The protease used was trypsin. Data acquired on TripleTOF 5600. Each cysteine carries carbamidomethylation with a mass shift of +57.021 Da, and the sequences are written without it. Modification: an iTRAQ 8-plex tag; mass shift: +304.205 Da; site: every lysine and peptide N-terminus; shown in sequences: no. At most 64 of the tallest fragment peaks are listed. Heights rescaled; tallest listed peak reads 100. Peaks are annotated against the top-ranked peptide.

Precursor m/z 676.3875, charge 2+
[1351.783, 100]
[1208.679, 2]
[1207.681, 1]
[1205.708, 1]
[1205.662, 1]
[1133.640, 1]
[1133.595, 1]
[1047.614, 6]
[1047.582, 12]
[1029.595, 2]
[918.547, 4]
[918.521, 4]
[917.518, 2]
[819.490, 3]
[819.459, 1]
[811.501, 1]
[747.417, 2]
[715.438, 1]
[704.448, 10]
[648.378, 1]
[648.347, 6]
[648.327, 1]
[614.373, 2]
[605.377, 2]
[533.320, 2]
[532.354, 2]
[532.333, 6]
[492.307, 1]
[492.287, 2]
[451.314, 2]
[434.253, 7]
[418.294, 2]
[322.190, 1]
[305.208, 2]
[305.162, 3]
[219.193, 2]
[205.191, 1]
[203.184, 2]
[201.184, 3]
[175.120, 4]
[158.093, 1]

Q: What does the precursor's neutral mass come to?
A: Computed: 1350.760 Da. Method: (m/z − 1.00728) × 2.

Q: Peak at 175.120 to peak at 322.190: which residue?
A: With a residue mass of 147.068, phenylalanine (F) matches the gap of 147.070.

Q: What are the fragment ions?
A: y1 +R at 175.12, y2 +F at 322.19, y4 +GI at 492.29, y5 +I at 605.38, y6 +V at 704.45, y7 +D at 819.46, y8 +V at 918.55, b1 +E at 434.25, b2 +V at 533.32, b3 +D at 648.35, b4 +V at 747.42, b6 +IG at 917.52, y1-17 at 158.09, y2-17 at 305.16, parent at 1351.78

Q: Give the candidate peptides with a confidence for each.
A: EVDVIGIFR
Posterior probability: 0.99

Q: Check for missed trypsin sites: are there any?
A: No site was missed.

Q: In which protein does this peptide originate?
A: Enoyl reductase (ER) domain-containing protein (Ahy_A05g022071, A0A445CZL0), residues 303 to 311; it is shared, with other genes numbering 1.

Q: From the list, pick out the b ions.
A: b1, b2, b3, b4 and b6.